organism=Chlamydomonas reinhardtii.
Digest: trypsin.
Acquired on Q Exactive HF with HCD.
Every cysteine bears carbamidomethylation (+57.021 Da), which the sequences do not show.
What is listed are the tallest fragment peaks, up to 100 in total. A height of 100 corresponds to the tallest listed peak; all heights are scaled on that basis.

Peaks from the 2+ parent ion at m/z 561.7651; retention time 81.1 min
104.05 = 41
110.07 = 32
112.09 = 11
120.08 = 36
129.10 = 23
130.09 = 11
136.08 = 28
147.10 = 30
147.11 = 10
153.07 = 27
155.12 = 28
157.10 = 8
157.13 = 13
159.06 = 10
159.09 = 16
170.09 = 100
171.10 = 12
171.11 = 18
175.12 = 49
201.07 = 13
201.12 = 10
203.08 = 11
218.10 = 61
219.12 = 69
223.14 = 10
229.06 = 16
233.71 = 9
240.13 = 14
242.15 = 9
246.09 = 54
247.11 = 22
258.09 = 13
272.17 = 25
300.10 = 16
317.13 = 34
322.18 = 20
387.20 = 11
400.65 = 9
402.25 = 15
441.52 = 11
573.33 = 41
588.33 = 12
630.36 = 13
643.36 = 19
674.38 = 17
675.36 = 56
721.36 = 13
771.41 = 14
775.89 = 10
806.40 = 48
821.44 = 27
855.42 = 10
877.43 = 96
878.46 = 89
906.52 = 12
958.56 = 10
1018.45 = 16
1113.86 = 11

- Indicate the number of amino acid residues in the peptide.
  It has 9 residues.

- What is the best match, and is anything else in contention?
    NMAMSWINR, probability 99%

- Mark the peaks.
  - M immonium, 104.05
- R-NH3 immonium, 112.09
- W immonium, 159.09
- y1, 175.12
- a2, 218.10
- b2-NH3, 229.06
- b2, 246.09
- b3-NH3, 300.10
- b3, 317.13
- int SWI, 387.20
- y3, 402.25
- y4, 588.33
- y5, 675.36
- y6, 806.40
- y7, 877.43

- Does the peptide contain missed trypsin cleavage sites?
  No missed sites.